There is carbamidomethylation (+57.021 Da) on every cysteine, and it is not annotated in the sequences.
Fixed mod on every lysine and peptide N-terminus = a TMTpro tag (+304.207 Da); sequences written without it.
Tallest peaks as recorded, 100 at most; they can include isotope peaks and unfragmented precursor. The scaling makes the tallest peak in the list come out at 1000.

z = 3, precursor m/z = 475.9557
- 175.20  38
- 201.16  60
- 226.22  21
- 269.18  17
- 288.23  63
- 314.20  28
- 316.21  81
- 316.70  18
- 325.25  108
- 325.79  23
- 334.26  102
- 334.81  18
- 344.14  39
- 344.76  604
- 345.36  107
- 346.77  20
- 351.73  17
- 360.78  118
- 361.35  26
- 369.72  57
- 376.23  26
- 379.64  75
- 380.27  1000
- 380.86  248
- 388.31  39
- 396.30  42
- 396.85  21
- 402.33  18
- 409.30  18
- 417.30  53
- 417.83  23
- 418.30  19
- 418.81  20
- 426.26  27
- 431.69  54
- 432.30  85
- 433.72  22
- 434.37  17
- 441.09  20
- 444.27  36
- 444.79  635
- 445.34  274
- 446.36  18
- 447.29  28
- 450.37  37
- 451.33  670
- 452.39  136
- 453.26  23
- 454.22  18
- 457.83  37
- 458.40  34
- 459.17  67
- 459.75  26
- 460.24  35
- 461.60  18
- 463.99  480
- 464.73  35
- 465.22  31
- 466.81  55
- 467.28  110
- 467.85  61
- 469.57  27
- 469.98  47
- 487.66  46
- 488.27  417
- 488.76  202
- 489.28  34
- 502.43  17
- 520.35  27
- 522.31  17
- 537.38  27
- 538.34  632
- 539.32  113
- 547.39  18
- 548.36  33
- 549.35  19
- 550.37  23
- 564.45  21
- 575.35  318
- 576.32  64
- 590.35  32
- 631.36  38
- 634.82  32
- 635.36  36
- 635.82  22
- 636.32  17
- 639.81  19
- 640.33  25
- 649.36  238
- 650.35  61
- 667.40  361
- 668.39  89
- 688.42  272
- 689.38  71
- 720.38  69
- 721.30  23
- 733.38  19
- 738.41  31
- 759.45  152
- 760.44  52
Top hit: AAQLAESK (secure)
Theoretical neutral mass: 1424.8484 Da | Precursor mass error: -2.2 ppm | Cleavages seen: 7 of 7 | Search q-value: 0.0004 | Protein match: Wings apart-like protein homolog (WAPL, Q7Z5K2) | Order not fixed by the main ion series: none
Marked peaks:
* 451.33 = y1
* 538.34 = y2
* 667.40 = y3
* 334.26 = y3^2
* 738.41 = y4
* 369.72 = y4^2
* 426.26 = y5^2
* 376.23 = b1
* 447.29 = b2
* 575.35 = b3
* 688.42 = b4
* 344.76 = b4^2
* 759.45 = b5
* 380.27 = b5^2
* 444.79 = b6^2
* 488.27 = b7^2
* 520.35 = y2-H2O
* 649.36 = y3-H2O
* 360.78 = y4-H2O^2
* 452.39 = y1 iso1
* 539.32 = y2 iso1
* 576.32 = b3 iso1
* 668.39 = y3 iso1
* 689.38 = b4 iso1
* 760.44 = b5 iso1

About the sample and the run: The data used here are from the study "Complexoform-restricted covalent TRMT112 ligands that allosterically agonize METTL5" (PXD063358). The specimen is from Homo sapiens. Sample conditions: strain: Ramos; material: cells; extract: streptavidin enrichment of probe-labelled proteins (protein-directed ABPP); method: TMT multiplex, MS3, Orbitrap; multiplexed conditions: DMSO or competitors FWG-1A, FWG-1B, FWG-2A, FWG-2B (50 µM, 3 h) followed by alkyne probes FWG-3A, FWG-3B, FWG-4A, FWG-4B (10 µM, 1 h); fraction: 07. Digest: trypsin. Ions fragmented via CID. The fragment scans are low resolution (about ±0.5 m/z).